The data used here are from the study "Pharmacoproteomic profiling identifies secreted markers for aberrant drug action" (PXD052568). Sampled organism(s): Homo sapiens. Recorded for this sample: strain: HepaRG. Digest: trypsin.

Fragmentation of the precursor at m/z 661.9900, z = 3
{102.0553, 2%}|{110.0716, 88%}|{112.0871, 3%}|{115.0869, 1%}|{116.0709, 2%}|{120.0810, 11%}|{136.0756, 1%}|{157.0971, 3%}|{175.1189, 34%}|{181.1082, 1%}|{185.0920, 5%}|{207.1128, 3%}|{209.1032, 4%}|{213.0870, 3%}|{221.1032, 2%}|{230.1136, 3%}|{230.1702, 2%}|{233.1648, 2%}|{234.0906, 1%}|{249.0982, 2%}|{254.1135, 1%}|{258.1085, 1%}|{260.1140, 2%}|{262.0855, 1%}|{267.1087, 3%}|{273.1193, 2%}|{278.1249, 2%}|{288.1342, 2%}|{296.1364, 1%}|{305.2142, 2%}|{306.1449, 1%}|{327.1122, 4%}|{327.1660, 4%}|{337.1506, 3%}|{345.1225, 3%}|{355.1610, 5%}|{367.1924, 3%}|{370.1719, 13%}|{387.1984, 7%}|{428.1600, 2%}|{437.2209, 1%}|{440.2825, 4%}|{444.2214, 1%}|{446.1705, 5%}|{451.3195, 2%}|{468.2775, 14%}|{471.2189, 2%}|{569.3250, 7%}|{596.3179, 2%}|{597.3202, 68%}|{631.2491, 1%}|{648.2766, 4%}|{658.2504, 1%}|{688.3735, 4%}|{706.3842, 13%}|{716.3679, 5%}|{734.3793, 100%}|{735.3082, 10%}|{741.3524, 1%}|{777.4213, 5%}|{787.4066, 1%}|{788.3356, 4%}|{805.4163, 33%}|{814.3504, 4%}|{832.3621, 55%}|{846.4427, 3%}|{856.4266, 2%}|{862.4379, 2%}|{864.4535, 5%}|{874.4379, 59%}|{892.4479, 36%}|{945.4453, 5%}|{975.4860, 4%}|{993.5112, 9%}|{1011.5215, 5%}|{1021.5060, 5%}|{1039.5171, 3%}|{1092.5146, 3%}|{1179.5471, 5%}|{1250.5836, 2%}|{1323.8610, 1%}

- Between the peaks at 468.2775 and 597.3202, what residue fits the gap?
  The residue mass of glutamate (E) is 129.0426, which matches the gap of 129.0427.

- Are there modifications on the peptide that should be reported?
  Yes, the following: a TMTpro tag on the N-terminus and carbamidomethylation on C10.

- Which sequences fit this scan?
  [TMTpro]-YEHASFIPSC[Carbamidomethyl]TPDR (confident, 99%)

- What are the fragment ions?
  102.0553,E immonium
110.0716,H immonium
112.0871,R-NH3 immonium
120.0810,F immonium
136.0756,Y immonium
157.0971,int PS-CO
175.1189,y1
181.1082,int HA-CO
185.0920,int PS
209.1032,int HA
213.0870,int PD
234.0906,int C[Carbamidomethyl]T-CO
249.0982,int EH-H2O
262.0855,int C[Carbamidomethyl]T
267.1087,int EH
273.1193,y2-NH3
278.1249,int HAS-H2O
288.1342,int ASF-H2O
296.1364,int HAS
305.2142,tag ion
306.1449,int ASF
327.1122,int PSC[Carbamidomethyl]-H2O
345.1225,int PSC[Carbamidomethyl]
370.1719,y3-NH3
387.1984,y3
440.2825,a1
446.1705,int PSC[Carbamidomethyl]T
468.2775,b1
471.2189,y4-NH3
569.3250,a2
597.3202,b2
631.2491,y5-NH3
648.2766,y5
658.2504,int PSC[Carbamidomethyl]TPD
706.3842,a3
716.3679,b3-H2O
734.3793,b3
735.3082,y6
777.4213,a4
787.4066,b4-H2O
805.4163,b4
814.3504,y7-H2O
832.3621,y7
864.4535,a5
874.4379,b5-H2O
892.4479,b5
945.4453,y8
1011.5215,a6
1021.5060,b6-H2O
1039.5171,b6
1092.5146,y9
1179.5471,y10
1250.5836,y11

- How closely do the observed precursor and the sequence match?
  Referenced to the computed m/z of 661.9900, the error is 0.0 ppm.